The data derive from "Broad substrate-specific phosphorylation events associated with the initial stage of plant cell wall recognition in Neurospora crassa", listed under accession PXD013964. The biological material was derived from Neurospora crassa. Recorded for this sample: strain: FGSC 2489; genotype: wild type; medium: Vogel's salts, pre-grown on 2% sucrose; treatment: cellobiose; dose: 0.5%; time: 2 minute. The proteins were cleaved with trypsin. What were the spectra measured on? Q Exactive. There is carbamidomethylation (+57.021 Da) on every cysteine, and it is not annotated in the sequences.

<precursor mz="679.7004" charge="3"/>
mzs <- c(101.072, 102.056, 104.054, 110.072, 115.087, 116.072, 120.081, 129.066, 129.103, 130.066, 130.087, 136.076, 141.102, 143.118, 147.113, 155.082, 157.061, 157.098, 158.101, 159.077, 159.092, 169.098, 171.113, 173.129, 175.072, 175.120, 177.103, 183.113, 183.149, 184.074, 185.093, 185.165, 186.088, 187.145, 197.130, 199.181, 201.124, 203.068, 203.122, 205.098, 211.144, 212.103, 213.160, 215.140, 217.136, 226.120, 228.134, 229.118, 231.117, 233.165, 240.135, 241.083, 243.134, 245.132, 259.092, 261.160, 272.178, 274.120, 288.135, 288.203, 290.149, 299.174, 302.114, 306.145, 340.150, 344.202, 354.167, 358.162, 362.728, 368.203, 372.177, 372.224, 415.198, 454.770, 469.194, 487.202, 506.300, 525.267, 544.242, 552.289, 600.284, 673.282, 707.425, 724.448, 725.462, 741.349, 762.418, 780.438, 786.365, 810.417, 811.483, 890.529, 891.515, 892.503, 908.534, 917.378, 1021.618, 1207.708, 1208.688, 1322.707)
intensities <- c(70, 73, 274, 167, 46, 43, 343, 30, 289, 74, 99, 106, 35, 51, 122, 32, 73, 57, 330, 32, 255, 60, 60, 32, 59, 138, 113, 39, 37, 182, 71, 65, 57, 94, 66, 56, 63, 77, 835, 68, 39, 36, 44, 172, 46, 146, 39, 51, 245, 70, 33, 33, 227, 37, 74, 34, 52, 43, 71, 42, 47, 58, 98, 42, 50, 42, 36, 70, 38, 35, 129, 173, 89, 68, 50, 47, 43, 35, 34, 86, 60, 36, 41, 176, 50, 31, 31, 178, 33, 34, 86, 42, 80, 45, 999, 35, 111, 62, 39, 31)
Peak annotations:
y1 147.113
y6 724.448
y6++ 362.728
y7 811.483
y8 908.534
y8++ 454.770
y9 1021.618
y10 1207.708
b2 231.117
b3 344.202
y1-H2O 129.103
y1-NH3 130.087
y6-NH3 707.425
y8-H2O 890.529
y8-NH3 891.515
a2 203.122
internal ELD-H2O 340.150
internal LEE-H2O 354.167
internal ELD 358.162
internal PNR 368.203
internal LEE 372.177
internal LDW 415.198
internal EELD 487.202
internal ELDW 544.242
internal PSPNR 552.289
immonium E 102.056
immonium M 104.054
immonium W 159.092
Potential peptides:
1. MVLEELDWLPSPNRPLK (0.99)
Monoisotopic mass: 2036.0765 Da
Explained intensity: 46%
Backbone bonds with an ion: 8 of 16
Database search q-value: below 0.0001
Organism: Neurospora crassa
Order not fixed by the main ion series: M1-V2, E4-D7, P12-L16